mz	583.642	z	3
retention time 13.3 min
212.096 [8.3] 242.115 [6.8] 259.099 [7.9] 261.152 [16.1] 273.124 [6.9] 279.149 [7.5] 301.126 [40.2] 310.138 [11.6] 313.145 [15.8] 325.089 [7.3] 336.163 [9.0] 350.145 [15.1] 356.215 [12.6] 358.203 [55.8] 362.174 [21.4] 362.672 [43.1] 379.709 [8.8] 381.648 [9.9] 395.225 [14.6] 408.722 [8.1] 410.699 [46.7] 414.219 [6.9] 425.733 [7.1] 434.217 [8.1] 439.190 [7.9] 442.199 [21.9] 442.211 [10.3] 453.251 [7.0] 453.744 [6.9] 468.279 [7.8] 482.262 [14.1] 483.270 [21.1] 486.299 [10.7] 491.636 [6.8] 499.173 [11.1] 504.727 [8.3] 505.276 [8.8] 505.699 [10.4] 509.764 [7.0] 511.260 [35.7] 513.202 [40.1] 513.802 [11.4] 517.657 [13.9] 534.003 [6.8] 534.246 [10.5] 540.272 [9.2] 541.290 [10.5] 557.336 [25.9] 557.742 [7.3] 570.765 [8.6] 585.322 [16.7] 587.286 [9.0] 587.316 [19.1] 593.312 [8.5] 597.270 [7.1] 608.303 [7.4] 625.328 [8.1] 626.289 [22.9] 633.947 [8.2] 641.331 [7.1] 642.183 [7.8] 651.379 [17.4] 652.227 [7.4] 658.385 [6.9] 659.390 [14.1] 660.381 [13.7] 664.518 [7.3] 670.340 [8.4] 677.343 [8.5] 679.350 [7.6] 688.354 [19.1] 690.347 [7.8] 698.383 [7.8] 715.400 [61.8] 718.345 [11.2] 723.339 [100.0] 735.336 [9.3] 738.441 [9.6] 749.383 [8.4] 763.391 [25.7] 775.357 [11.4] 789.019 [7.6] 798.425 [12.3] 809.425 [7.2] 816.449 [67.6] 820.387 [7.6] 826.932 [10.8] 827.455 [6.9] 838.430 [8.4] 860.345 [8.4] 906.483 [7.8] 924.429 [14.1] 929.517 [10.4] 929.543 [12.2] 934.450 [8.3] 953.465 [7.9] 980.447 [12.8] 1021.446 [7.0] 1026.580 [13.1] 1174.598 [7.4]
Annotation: 261.15 is y(2), 310.14 is internal PDP, 350.15 is internal HPD, 358.20 is y(3), 362.17 is b(6)^2, 408.72 is y(8)^2, 410.70 is b(7)^2, 483.27 is a(4), 486.30 is y(4), 505.28 is y(10)-17^2, 511.26 is b(4), 513.20 is internal YHPD, 513.80 is y(10)^2, 541.29 is internal PLTGTA, 557.34 is y(5), 608.30 is b(5), 658.39 is y(6), 679.35 is y(13)-18^2, 688.35 is y(13)^2, 698.38 is y(7)-17, 715.40 is y(7), 723.34 is b(6), 798.43 is y(8)-18, 816.45 is y(8), 820.39 is b(7), 929.54 is y(9), 1026.58 is y(10), 1174.60 is b(11)-18
Top hit: PLYHPDPLTGTAKPNK (99%)
Modified residues: none
Elemental formula: C80H125N21O23
Theoretical neutral mass: 1747.9257 Da
Intensity explained: 46%
Cleavages seen: 12 of 15
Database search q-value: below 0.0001
Precursor neutral mass: 1747.904 Da
Order not fixed by the main ion series: P1-Y3, N15-K16

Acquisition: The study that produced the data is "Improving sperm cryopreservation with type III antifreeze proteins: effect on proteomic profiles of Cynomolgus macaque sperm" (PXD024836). Sample conditions: organism: Macaca fascicularis; material: sperm. Proteins were subjected to digestion with trypsin. Which instrument? timsTOF Pro.